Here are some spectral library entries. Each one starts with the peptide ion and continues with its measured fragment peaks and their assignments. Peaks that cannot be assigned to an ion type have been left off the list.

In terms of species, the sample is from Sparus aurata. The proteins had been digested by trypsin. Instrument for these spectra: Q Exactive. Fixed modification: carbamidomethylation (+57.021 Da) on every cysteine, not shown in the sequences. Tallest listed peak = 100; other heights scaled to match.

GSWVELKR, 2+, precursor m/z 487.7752
72.081 12 immonium V
84.045 13 immonium E-H2O
84.081 13 immonium K-NH3
86.097 100 immonium L/I
102.055 8 immonium E
117.065 3 a2
159.091 25 immonium W
175.118 14 y1
313.128 8 b3-H2O
407.232 3 y6-NH3++
415.745 5 y6++
416.296 4 y3
545.338 13 y4
644.405 10 y5
Confidence: firm, 99%